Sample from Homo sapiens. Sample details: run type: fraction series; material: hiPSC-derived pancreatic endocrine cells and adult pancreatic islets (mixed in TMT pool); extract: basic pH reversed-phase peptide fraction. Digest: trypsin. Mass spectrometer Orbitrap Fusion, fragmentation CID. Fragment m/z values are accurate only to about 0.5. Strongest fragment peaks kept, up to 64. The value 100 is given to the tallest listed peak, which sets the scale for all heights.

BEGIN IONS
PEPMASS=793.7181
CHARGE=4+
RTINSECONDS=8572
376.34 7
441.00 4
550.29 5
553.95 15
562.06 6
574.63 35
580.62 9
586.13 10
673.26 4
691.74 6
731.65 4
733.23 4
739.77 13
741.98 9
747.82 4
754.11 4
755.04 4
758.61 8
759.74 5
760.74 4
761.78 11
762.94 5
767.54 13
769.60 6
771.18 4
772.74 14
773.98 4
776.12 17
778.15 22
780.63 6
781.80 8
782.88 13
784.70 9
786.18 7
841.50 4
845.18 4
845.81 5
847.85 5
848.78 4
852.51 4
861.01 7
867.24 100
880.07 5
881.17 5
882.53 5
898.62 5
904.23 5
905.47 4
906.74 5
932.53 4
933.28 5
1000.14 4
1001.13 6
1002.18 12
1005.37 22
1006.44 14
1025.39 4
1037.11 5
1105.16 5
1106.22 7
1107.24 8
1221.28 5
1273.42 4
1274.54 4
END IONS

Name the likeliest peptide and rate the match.
[+229.1629]-TQDPAK[+229.1629]APNTPDILEIEFK[+229.1629]K[+229.1629]
P(correct): 99%

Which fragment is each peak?
376.34 is y1, 739.77 is y8++, 1037.11 is y14++, 867.24 is y17+++, 574.63 is b3, 586.13 is b7++, 741.98 is b10++

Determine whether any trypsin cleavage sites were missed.
Yes, 2; the enzyme did not cut after K6 and K19.

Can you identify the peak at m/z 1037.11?
mz=1037.11; ion=y14++; description=the last 14 residues (APNTPDILEIEFKK), charge 2+